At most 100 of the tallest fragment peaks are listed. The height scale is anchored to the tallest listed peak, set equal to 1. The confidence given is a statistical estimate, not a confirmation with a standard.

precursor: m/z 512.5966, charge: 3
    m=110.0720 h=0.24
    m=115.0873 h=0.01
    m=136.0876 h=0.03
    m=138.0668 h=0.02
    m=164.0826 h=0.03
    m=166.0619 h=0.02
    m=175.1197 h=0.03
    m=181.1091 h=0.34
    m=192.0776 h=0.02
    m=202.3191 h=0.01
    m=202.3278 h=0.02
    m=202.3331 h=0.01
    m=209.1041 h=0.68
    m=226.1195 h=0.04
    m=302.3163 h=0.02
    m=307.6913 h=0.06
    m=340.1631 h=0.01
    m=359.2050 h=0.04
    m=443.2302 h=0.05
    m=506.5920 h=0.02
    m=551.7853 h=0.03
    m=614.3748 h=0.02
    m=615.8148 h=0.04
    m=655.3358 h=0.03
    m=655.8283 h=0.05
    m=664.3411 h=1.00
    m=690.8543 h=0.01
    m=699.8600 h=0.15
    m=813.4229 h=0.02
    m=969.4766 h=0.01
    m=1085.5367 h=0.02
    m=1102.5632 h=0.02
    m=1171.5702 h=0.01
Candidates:
1. HAPQNSASEVRPSR: secure
Mods: none; Chemical formula: C62H102N24O22; Theoretical neutral mass: 1534.7601 Da; Share of listed intensity explained: 93%; Cleavages seen: 7 of 13; Protein match: Cyclin-G1 (CCNI2, E1BC90); Position in protein: 7-20; Organism: Bos taurus
Ions assigned: [(175.12, "y(1)"), (359.21, "y(3)"), (614.37, "y(5)"), (307.69, "y(5)^2"), (1102.56, "y(10)"), (551.79, "y(10)^2"), (615.81, "y(11)^2"), (664.34, "y(12)^2"), (443.23, "y(12)^3"), (699.86, "y(13)^2"), (209.10, "b(2)"), (813.42, "y(7)-NH3"), (1085.54, "y(10)-NH3"), (655.34, "y(12)-H2O^2"), (655.83, "y(12)-NH3^2"), (690.85, "y(13)-H2O^2"), (181.11, "a(2)"), (506.59, "parent-H2O^3"), (226.12, "int. PQ"), (340.16, "int. PQN"), (110.07, "H immonium")]

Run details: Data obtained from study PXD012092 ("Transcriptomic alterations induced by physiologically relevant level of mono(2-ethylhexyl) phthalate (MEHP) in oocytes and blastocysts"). The sample material stems from Bos taurus. Sample conditions: material: in vitro matured oocytes (pool of 200). Proteins were digested with trypsin. MS used: Q Exactive.